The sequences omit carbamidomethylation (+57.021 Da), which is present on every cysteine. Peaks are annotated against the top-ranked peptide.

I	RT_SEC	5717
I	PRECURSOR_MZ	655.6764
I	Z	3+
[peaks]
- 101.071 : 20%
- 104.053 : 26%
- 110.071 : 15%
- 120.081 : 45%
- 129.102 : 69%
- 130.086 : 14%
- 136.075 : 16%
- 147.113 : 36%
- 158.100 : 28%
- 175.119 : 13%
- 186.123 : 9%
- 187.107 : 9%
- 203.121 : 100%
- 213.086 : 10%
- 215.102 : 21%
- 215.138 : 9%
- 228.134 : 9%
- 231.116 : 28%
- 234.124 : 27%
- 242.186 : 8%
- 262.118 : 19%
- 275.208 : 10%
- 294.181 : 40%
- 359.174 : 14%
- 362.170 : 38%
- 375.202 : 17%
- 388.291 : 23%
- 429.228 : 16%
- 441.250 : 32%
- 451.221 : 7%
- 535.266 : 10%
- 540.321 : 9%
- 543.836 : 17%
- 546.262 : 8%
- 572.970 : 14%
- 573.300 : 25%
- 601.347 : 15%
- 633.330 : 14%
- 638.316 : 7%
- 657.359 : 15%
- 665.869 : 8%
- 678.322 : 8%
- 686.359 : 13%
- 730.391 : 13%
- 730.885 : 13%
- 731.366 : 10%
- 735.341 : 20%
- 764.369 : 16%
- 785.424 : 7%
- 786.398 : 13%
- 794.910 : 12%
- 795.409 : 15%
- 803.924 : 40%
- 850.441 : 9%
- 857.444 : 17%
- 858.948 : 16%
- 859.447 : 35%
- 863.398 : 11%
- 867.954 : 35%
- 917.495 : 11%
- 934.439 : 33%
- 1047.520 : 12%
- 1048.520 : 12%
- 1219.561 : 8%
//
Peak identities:
y(1) +K	147.113
y(2) +K	275.208
y(3) +I	388.291
y(9)(2+)	543.836
y(10)(2+) +N(deam)	601.347
y(11)(2+) +E	665.869
y(12)(2+) +E	730.391
y(13)(2+) +F	803.924
y(14)(2+) +Q	867.954
y(15)(2+) +V	917.495
b(2) +MV	231.116
b(3) +Q	359.174
y(1)-18	129.102
y(1)-17	130.086
y(11)-17(2+)	657.359
y(13)-17(2+)	795.409
y(14)-18(2+)	858.948
y(14)-17(2+)	859.447
a(2)	203.121
internal VQ	228.134
internal IK	242.186
internal VQF	375.202
Q immonium	101.071
M immonium	104.053
F immonium	120.081
Sequences that fit:
#1 MVQFEEN(deam)GRKEIDIKK (99%)
Modified residues: deamidation on N7
Bond coverage: 10 of 15
Residues whose order the peaks leave open: G8-D13

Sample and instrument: The sample was sourced from Homo sapiens. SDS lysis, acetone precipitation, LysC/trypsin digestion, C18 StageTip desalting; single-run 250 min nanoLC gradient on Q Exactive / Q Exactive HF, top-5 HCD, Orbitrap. Recorded for this sample: material: cell line; strain: OVCA433. The proteins had been digested by trypsin. The spectra were recorded with HCD fragmentation.